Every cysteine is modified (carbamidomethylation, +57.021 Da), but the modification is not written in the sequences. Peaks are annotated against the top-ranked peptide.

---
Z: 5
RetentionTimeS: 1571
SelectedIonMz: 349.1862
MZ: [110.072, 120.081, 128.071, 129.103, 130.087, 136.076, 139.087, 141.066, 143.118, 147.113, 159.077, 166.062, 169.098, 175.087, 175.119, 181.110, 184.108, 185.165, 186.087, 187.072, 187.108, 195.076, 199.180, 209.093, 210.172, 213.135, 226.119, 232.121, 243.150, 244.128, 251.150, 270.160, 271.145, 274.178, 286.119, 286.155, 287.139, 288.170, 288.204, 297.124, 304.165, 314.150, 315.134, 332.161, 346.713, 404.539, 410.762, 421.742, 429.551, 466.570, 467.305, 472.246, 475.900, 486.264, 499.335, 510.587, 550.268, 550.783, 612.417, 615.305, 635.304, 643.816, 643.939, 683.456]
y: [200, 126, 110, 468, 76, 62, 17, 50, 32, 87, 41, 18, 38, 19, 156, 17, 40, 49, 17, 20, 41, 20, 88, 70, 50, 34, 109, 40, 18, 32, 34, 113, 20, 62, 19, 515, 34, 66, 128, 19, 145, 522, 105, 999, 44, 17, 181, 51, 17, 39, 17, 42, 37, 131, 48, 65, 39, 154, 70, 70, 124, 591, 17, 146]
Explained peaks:
y1 +R 175.119
y2 +L 288.204
y3 2+ +H 213.135
y4 2+ +N 270.160
y6 2+ +RF 421.742
y7 2+ +E 486.264
y8 2+ +E 550.783
y9 2+ +E 615.305
y10 2+ +G 643.816
y10 3+ 429.551
y11 3+ +K 472.246
y12 3+ +D 510.587
y10-NH3 2+ 635.304
a2 185.165
Imm-H 110.072
Imm-F 120.081
Best candidate: IVDKGEEERFNHLR
Conf.: high, 99%
Formula: C75H120N24O24; Calculated monoisotopic mass: 1740.8907 Da; Error: +2.2 ppm; Backbone bonds with an ion: 11 of 13

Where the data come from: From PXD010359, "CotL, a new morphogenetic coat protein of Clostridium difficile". Taxon: Clostridioides difficile 630. Conditions of this sample: strain: 630; material: spores; extract: total spore proteins, urea 8 M. Peptides were generated by digestion with trypsin. The mass spectrometer used was Q Exactive HF, with HCD as the fragmentation method.